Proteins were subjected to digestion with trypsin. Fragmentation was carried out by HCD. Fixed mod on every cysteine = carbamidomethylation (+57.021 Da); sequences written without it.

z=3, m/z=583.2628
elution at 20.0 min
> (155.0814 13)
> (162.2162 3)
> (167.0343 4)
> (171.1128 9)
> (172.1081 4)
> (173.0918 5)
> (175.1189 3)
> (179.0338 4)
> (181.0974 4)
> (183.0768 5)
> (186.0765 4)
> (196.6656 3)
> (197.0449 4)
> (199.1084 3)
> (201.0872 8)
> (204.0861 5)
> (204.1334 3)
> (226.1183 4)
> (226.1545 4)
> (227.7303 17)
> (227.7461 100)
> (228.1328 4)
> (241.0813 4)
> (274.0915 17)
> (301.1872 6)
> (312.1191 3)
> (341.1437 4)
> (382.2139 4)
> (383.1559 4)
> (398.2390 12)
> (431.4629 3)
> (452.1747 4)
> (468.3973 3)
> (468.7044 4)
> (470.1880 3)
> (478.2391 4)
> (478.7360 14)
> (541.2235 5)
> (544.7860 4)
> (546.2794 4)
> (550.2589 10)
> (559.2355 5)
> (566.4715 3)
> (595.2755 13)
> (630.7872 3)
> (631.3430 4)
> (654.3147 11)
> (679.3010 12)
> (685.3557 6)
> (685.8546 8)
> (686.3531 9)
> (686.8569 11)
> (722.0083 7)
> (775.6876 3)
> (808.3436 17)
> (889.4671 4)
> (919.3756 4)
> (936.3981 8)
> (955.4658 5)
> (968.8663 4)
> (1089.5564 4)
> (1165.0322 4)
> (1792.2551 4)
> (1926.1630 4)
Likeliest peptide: EAEASAPGVQEESSSNR
P(correct): 99%
Modified residues: none
Chemical formula: C68H110N22O32
Theoretical neutral mass: 1746.7656 Da
Precursor mass error: +0.5 ppm
Cleavages seen: 7 of 16
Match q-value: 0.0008
Peak identities:
  175.12 y1
  550.26 y5
  679.30 y6
  808.34 y7
  936.40 y8
  468.70 y8++
  595.28 y11++
  201.09 b2
  559.24 b6
  919.38 y8-NH3
  183.08 b2-H2O
  312.12 b3-H2O
  383.16 b4-H2O
  470.19 b5-H2O
  541.22 b6-H2O
  173.09 a2
  226.12 internal-APG